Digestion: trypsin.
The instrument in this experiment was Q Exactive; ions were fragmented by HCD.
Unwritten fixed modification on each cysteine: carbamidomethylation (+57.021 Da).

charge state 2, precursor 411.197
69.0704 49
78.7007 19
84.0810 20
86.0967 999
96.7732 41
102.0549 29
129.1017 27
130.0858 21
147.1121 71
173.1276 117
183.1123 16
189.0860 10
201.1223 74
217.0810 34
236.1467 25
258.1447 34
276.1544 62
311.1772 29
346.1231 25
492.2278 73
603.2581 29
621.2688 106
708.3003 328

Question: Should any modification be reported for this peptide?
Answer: No, none.

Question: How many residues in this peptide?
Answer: 7 amino acid residues.

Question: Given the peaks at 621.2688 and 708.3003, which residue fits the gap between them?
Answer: The gap is 87.0315, which matches serine (S), residue mass 87.0320.

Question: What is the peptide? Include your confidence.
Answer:
- ISESEEK [very high, 99%]

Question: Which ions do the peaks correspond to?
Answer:
| m/z | ion |
|---|---|
| 147.1121 | y1 +K |
| 276.1544 | y2 +E |
| 492.2278 | y4 +SE |
| 621.2688 | y5 +E |
| 708.3003 | y6 +S |
| 201.1223 | b2 +IS |
| 129.1017 | y1-H2O |
| 130.0858 | y1-NH3 |
| 258.1447 | y2-H2O |
| 603.2581 | y5-H2O |
| 183.1123 | b2-H2O |
| 173.1276 | a2 |
| 189.0860 | internal SE-CO |
| 217.0810 | internal SE |
| 346.1231 | internal ESE |
| 84.0810 | immonium K-NH3 |
| 86.0967 | immonium L/I |
| 102.0549 | immonium E |